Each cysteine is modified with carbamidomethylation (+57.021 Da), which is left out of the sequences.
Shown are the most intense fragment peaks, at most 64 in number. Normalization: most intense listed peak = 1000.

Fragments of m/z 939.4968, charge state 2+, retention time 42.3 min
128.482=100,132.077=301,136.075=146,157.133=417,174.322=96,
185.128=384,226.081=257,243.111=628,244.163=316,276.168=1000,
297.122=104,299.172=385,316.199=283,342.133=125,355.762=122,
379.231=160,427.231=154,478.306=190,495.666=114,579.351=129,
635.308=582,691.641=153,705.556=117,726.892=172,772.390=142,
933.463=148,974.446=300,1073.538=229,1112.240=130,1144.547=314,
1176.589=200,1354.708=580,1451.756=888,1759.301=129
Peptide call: AINQPPLAVTTHPFDTR
Probability correct: 90%
PTMs: none | Share of listed intensity explained: 60% | Bonds covered: 7 of 16 | Measured neutral mass: 1876.979 Da | Residues whose order the peaks leave open: A1-I2, P6-A8, V9-H12, P13-D15, T16-R17
Peak labels: 276.168: y2 | 635.308: y5 | 1073.538: y9 | 1354.708: y12 | 1451.756: y13 | 185.128: b2 | 299.172: b3 | 427.231: b4 | 157.133: a2 | 243.111: NQ internal | 379.231: PPLA internal | 478.306: PPLAV internal | 579.351: PPLAVT internal

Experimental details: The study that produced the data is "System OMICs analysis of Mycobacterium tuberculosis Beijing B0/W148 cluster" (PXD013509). The sample derives from Mycobacterium tuberculosis. Conditions of this sample: material: cells; medium: Middlebrook 7H9 with OADC; extract: whole-cell lysate, in-gel trypsin digest. The proteins were cleaved with trypsin. Mass spectrometer: Q Exactive.